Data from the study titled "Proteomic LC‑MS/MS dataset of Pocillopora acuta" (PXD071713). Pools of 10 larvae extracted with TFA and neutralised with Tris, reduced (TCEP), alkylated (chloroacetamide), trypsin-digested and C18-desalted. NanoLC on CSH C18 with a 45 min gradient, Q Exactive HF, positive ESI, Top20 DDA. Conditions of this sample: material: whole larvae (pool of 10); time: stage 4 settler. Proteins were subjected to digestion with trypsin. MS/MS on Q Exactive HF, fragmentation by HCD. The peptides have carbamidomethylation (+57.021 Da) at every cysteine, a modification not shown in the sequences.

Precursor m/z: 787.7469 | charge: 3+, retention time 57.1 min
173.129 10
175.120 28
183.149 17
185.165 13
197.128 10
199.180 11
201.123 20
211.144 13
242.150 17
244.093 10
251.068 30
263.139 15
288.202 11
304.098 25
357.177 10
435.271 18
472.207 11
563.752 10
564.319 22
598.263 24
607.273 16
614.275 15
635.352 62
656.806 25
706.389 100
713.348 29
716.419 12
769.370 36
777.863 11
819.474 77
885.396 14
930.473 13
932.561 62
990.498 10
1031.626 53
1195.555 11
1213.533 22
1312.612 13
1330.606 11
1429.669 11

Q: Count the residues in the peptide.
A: 22 residues long.

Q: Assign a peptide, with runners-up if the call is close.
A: LQDQEVGDGTTSVVILAAEFLR
Confidence: high

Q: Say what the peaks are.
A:
706.389  y6
819.474  y7
932.561  y8
635.352  y5
1031.626  y9
713.348  b6
175.120  y1
564.319  y4
1213.533  b12-H2O
435.271  y3
242.150  b2
614.275  b5
885.396  b8
1312.612  b13-H2O
1330.606  b13
472.207  DQEV internal
1429.669  b14
288.202  y2
357.177  b3
244.093  QD internal

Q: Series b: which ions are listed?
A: b2, b3, b5, b6, b8, b13 and b14.

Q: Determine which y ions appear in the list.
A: y1, y2, y3, y4, y5, y6, y7, y8 and y9.

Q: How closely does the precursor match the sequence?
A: Against the calculated m/z of 787.7481, the error is -1.5 ppm.

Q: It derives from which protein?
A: T-complex protein 1 subunit alpha (pdam_00013600, A0A3M6U269, Pocillopora damicornis), residues 87 to 108 (shared; other genes: 1).